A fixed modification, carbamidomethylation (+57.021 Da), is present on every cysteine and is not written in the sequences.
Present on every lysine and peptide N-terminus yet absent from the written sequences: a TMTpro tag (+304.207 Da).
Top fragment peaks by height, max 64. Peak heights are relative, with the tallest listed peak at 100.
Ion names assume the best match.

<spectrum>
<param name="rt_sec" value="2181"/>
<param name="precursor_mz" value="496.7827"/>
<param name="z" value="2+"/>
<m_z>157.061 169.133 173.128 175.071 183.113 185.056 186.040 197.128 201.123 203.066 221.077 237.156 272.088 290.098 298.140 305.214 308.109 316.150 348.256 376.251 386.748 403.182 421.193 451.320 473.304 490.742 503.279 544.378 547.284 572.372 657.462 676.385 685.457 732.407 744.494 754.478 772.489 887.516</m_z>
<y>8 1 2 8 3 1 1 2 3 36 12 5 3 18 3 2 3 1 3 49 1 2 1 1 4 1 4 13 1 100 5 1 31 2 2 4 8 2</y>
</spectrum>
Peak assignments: 221.077 is y(2), 308.109 is y(3), 421.193 is y(4), 376.251 is b(1), 473.304 is b(2), 572.372 is b(3), 685.457 is b(4), 772.489 is b(5), 887.516 is b(6), 203.066 is y(2)-H2O, 290.098 is y(3)-H2O, 403.182 is y(4)-H2O, 754.478 is b(5)-H2O, 348.256 is a(1), 544.378 is a(3), 657.462 is a(4), 744.494 is a(5), 169.133 is int PV-CO, 173.128 is int LS-CO, 183.113 is int LS-H2O, 197.128 is int PV, 201.123 is int LS, 298.140 is int LSD-H2O, 316.150 is int LSD, 305.214 is whole tag
Proposed sequence: APVLSDS
Confidence in the match: 99%
Chemical formula: C37[13C]7H74N8[15N]2O15; Calculated monoisotopic mass: 991.5511 Da; Intensity explained: 89%; Cleavages seen: 6 of 6; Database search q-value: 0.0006

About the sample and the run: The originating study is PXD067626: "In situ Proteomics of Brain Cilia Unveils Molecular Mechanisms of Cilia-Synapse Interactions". Source species: Mus musculus. Sample details: extract: streptavidin-enriched biotinylated proteins; fraction: fraction 3. Proteolytic enzyme: trypsin. Spectra were acquired by HCD fragmentation.